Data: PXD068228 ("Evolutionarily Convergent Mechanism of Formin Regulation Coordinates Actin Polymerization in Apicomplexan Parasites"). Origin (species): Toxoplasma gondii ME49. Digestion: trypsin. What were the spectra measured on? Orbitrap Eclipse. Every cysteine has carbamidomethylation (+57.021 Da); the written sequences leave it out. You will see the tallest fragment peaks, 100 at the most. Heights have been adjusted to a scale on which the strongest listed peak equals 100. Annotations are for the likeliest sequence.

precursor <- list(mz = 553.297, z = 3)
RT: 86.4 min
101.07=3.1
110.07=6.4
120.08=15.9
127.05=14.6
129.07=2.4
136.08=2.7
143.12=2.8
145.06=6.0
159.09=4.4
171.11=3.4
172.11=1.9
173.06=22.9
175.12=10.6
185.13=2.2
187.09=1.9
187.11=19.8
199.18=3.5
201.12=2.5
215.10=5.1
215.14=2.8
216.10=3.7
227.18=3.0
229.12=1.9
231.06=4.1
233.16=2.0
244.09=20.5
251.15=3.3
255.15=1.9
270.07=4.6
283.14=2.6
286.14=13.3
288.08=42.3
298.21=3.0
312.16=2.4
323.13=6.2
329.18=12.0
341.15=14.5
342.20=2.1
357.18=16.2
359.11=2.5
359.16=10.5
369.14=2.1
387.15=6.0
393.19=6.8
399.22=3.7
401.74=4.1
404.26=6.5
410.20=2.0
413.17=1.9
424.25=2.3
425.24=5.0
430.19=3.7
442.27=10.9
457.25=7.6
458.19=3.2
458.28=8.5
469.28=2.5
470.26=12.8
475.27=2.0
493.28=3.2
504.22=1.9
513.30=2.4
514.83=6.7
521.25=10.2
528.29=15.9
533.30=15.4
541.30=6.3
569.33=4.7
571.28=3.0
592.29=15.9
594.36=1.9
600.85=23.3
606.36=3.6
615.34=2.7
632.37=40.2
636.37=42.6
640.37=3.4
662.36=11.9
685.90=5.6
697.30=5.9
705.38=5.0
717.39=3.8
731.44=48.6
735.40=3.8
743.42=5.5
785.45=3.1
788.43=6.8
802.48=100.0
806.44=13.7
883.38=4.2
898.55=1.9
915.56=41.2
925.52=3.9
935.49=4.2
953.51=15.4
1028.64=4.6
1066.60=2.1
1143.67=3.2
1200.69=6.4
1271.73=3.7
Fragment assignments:
y(1)	175.12
y(3)	404.26
y(4)	533.30
y(5)	632.37
y(6)	731.44
y(7)	802.48
y(7) 2+	401.74
y(8)	915.56
y(8) 2+	458.28
y(9)	1028.64
y(9) 2+	514.83
y(10)	1143.67
y(11)	1200.69
y(11) 2+	600.85
y(12)	1271.73
y(12) 2+	636.37
y(13) 2+	685.90
y(14) 2+	743.42
b(2)	173.06
b(3)	288.08
b(4)	387.15
b(5)	458.19
y(5)-NH3	615.34
y(7)-NH3	785.45
b(3)-H2O	270.07
b(4)-H2O	369.14
a(2)	145.06
a(4)	359.16
a(5)	430.19
AG-CO internal	101.07
AG internal	129.07
VA-CO internal	143.12
VA internal	171.11
LA internal	185.13
DV-CO internal	187.11
LL-CO internal	199.18
DL-CO internal	201.12
DV internal	215.10
LL internal	227.18
DL internal	229.12
DD internal	231.06
AGD internal	244.09
DVA internal	286.14
LLA internal	298.21
DLL internal	342.20
AGDL internal	357.18
GDLL internal	399.22
Top candidate: GDDVAGDLLAVVETKR
Posterior probability: 99%
Also possible: none close
Molecular formula: C70H120N20O26; Theoretical neutral mass: 1656.8683 Da; Share of listed intensity explained: 66%; Backbone bonds with an ion: 13 of 15; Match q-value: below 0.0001; From protein: mannosyl-oligosaccharide glucosidase (TGME49_242020, S8GPY2); Protein's organism: Toxoplasma gondii; Observed mass: 1656.869 Da